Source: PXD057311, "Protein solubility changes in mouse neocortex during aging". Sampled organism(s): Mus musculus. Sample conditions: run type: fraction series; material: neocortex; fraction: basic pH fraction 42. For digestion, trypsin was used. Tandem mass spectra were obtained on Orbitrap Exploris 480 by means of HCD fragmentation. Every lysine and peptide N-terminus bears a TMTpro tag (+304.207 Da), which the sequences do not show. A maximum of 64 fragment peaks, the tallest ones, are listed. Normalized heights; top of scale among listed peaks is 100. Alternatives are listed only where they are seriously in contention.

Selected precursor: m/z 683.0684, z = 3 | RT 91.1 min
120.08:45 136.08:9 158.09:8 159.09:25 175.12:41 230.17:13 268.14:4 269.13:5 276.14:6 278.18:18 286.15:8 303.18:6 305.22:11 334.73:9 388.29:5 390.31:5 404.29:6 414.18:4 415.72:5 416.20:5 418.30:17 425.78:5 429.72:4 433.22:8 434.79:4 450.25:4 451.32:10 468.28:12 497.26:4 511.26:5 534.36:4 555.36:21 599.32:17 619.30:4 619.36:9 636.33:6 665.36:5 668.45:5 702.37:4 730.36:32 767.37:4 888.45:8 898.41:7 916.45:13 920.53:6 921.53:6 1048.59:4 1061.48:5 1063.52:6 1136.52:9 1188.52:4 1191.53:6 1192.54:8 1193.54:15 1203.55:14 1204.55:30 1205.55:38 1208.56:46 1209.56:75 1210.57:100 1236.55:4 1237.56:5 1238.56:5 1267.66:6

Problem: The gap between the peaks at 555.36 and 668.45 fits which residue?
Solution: With a residue mass of 113.08, leucine or isoleucine (L/I) matches the gap of 113.09.

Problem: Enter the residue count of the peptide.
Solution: Peptide length = 15 residues.

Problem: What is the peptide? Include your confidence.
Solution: IHLISMQSTIPYALR
Conf.: 99%

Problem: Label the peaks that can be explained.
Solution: 175.12 (y1) | 555.36 (b2) | 278.18 (b2 2+) | 418.30 (b1) | 305.22 (whole tag) | 136.08 (imm. Y) | 334.73 (b3 2+) | 619.36 (y5) | 158.09 (y1-NH3) | 921.53 (y8 13C) | 920.53 (y8) | 390.31 (a1) | 668.45 (b3) | 425.78 (b5-H2O 2+) | 1048.59 (y9) | 434.79 (b5 2+)

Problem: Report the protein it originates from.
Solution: Fibrinogen gamma chain (Fgg, Q8VCM7), residues 258 to 272.

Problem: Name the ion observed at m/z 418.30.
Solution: mz=418.30; ion=b1; description=the first residue (I), charge 1+

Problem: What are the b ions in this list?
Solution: b1, b2, b3 and b5.

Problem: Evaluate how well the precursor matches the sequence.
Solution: Against the calculated m/z of 683.0613, the error is +10.4 ppm.